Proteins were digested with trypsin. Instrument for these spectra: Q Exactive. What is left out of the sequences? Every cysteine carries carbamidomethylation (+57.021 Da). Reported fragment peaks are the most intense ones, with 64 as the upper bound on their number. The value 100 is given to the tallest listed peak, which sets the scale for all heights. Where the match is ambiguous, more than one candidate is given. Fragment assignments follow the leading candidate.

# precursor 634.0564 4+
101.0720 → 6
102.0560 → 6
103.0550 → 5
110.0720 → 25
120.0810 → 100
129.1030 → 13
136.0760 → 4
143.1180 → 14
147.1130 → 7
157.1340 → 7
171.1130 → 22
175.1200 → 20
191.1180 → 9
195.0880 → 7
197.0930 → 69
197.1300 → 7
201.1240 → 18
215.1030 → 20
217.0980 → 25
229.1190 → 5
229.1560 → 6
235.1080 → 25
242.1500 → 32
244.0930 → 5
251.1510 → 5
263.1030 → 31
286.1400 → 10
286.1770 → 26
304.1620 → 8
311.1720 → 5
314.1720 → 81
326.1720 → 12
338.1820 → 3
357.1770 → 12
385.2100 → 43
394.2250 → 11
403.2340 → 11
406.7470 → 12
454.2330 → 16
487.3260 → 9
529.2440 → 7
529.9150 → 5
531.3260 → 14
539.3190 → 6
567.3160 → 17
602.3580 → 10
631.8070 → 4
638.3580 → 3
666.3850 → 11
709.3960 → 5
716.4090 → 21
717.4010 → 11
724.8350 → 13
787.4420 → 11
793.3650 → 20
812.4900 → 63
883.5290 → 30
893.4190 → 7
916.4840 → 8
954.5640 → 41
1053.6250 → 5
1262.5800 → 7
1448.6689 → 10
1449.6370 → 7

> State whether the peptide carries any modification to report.
None to report.

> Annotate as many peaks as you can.
y(1) +R: 175.1200
y(2) +E: 304.1620
y(3) +V: 403.2340
y(4) +K: 531.3260
y(6) +GQ: 716.4090
y(7) +A: 787.4420
y(7)²⁺: 394.2250
y(8) +E: 916.4840
y(12): 1262.5800
y(12)²⁺: 631.8070
y(14) +GE: 1448.6689
y(14)²⁺: 724.8350
y(15)²⁺ +H: 793.3650
y(15)³⁺: 529.2440
y(17)²⁺ +SL: 893.4190
b(2) +FD: 263.1030
a(2): 235.1080
internal LGA: 242.1500
internal DLG: 286.1400
internal SLH: 338.1820
internal DLGA: 357.1770
Imm-Q: 101.0720
Imm-E: 102.0560
Imm-H: 110.0720
Imm-F: 120.0810

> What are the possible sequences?
FDLGALMSLHGESGSDEAGQKVER, probability 0.99

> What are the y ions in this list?
y1, y2, y3, y4, y6, y7, y8, y12, y14, y15 and y17.

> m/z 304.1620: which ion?
m/z 304.1620, ion y(2), the last 2 residues (ER), charge 1+.

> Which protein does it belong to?
Small ribosomal subunit protein eS1 (rps1, Q871N9), residues 223 to 246.

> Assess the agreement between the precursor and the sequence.
Error +2.0 ppm vs. calculated m/z 634.0551.